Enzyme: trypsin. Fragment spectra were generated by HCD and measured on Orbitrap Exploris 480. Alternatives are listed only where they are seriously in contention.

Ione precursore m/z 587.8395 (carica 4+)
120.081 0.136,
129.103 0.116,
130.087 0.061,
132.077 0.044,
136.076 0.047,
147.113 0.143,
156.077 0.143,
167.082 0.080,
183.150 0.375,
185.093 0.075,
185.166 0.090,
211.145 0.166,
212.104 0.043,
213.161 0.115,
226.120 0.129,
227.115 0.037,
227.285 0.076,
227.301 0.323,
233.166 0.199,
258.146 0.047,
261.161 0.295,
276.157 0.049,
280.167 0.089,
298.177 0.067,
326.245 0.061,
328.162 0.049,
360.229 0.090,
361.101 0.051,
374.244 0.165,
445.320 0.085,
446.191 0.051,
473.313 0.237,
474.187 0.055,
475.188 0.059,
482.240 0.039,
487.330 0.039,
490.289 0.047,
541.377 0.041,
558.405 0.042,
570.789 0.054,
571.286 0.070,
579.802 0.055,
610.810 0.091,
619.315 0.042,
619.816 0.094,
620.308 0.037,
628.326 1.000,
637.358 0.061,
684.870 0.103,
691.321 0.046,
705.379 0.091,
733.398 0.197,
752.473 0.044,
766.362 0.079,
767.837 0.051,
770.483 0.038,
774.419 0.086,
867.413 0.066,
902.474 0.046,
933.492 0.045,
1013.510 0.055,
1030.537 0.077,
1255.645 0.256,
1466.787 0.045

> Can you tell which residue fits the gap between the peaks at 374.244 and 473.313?
The match is valine (V): gap 99.069, residue mass 99.068.

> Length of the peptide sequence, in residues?
20 residues.

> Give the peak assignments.
| m/z | ion |
|---|---|
| 147.11 | y1 |
| 276.16 | y2 |
| 490.29 | y4 |
| 637.36 | y5 |
| 774.42 | y6 |
| 902.47 | y7 |
| 1030.54 | y8 |
| 579.80 | y9++ |
| 1255.65 | y10 |
| 628.33 | y10++ |
| 684.87 | y11++ |
| 733.40 | y12++ |
| 261.16 | b2 |
| 374.24 | b3 |
| 473.31 | b4 |
| 770.48 | b7 |
| 129.10 | y1-H2O |
| 130.09 | y1-NH3 |
| 258.15 | y2-H2O |
| 1013.51 | y8-NH3 |
| 570.79 | y9-H2O++ |
| 571.29 | y9-NH3++ |
| 619.32 | y10-H2O++ |
| 619.82 | y10-NH3++ |
| 752.47 | b7-H2O |
| 233.17 | a2 |
| 445.32 | a4 |
| 167.08 | internal PS-H2O |
| 183.15 | internal LP-CO |
| 185.09 | internal PS |
| 185.17 | internal IV-CO |
| 211.15 | internal LP |
| 213.16 | internal IV |
| 226.12 | internal PQ |
| 280.17 | internal LPS-H2O |
| 298.18 | internal LPS |
| 326.25 | internal IVL |
| 360.23 | internal FIV |
| 482.24 | internal PQQQ |
| 766.36 | internal PQQQHF |
| 120.08 | imm F |

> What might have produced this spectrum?
  IFIVLPSLPLPQQQHFTLEK, high, 99%

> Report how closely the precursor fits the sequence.
Computed m/z 587.8399, giving -0.6 ppm error.

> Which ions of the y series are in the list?
y1, y2, y4, y5, y6, y7, y8, y9, y10, y11 and y12.